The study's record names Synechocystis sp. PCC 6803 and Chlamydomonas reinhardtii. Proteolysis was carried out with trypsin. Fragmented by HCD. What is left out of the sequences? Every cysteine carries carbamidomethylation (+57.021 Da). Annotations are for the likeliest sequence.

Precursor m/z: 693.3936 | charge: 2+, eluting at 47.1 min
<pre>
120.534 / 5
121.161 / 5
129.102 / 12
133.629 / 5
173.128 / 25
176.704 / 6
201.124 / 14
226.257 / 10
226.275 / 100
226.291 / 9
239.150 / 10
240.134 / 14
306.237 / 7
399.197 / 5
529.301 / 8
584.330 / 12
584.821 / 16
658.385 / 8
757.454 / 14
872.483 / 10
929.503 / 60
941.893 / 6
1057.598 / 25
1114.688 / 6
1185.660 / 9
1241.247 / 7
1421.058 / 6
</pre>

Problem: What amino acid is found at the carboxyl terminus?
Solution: R = arginine.

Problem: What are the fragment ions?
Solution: 658.385 = y5; 757.454 = y6; 872.483 = y7; 929.503 = y8; 1057.598 = y9; 529.301 = y9 2+; 1185.660 = y10; 201.124 = b2; 584.330 = y10-H2O 2+; 584.821 = y10-NH3 2+; 173.128 = a2

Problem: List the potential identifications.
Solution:
#1 SLQKGDVIQLER (very high)